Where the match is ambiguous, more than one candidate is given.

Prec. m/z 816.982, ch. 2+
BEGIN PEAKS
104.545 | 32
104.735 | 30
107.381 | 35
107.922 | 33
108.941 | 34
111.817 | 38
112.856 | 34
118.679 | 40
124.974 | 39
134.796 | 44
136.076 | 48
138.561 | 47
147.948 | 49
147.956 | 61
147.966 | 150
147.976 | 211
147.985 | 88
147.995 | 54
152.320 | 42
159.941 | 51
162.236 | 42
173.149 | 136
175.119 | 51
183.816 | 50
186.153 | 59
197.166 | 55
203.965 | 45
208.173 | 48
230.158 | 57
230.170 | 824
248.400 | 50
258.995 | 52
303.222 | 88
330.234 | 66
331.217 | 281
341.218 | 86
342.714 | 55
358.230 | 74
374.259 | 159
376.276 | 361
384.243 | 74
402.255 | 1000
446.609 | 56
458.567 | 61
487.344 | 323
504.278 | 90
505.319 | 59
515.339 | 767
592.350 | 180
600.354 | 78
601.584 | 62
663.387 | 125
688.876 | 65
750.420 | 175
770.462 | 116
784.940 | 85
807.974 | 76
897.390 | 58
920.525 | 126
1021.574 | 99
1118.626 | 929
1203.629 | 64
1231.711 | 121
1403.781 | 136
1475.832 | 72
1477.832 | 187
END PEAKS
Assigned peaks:
y_1	376.28
y_2	505.32
y_3	592.35
y_4	663.39
y_5	750.42
y_7	920.53
y_8	1021.57
y_9	1118.63
y_10	1231.71
b_1	331.22
b_2	402.26
b_3	515.34
b_6	770.46
b_2-H2O	384.24
a_1	303.22
a_2	374.26
a_3	487.34
precursor-H2O^2	807.97
cleaved tag	230.17
Top candidate: (+229.16)-TALPTGLSASEK(+229.16)
Estimated confidence: 0.99
Other contenders: none
Modified residues: a TMT 6/10/11-plex tag on the N-terminus and a TMT 6/10/11-plex tag on K12; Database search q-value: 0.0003; Species: Canis lupus; Precursor neutral mass: 1631.949 Da; Residues whose order the peaks leave open: none

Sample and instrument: The material is from Canis lupus familiaris. Recorded for this sample: strain: MDCK-II. Digestion protease: trypsin. The instrument was Orbitrap Fusion Lumos.